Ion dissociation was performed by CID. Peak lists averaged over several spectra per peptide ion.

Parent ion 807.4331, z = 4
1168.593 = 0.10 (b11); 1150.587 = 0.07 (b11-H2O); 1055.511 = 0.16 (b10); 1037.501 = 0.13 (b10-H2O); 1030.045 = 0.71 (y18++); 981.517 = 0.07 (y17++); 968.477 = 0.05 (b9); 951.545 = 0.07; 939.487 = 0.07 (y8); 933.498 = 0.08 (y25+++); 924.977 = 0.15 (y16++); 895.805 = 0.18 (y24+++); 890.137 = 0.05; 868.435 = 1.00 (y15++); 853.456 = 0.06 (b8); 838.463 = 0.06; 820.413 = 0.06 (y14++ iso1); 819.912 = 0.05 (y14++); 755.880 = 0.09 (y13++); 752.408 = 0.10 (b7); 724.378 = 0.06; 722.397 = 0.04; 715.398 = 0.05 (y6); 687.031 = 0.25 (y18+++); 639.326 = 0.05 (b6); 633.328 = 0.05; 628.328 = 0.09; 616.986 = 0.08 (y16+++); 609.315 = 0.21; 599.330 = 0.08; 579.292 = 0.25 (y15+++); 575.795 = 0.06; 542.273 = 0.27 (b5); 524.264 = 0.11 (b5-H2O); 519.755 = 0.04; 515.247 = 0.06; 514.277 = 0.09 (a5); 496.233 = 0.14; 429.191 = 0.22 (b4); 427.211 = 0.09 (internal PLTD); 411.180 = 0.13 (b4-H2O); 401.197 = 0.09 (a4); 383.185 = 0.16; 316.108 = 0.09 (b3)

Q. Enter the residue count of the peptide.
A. It contains 29 residues.

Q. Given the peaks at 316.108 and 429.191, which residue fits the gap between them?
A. With a residue mass of 113.084, leucine or isoleucine (L/I) matches the gap of 113.083.

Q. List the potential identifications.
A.
#1 EEGIIPLTDSLPIIPQSFVTHSHQVEALR: 0.99

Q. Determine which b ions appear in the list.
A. b3, b4, b5, b6, b7, b8, b9, b10 and b11.

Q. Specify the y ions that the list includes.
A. y6, y8, y13, y14, y15, y16, y17, y18, y24 and y25.